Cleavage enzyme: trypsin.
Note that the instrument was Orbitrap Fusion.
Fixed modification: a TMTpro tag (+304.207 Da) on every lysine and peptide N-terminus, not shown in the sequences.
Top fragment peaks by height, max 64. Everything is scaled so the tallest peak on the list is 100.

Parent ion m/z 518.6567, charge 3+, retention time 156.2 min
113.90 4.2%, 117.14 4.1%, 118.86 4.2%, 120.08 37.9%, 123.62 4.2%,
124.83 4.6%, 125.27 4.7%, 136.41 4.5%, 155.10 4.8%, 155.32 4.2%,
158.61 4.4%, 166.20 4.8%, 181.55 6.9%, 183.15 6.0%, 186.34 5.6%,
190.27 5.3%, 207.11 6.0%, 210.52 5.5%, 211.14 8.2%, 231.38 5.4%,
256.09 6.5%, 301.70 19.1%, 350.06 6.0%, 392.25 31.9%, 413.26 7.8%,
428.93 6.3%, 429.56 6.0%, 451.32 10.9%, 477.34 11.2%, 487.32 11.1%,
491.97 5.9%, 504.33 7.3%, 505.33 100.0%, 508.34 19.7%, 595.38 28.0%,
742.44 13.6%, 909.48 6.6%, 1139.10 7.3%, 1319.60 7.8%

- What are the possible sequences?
  SIPPLFSGK
Estimated confidence: 0.99
Alternative assignments: none close

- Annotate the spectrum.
  451.32 y1; 508.34 y2; 595.38 y3; 742.44 y4; 392.25 b1; 505.33 b2; 487.32 b2-H2O; 477.34 a2; 183.15 internal IP-CO; 211.14 internal IP; 120.08 imm F

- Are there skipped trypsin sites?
  The peptide contains none.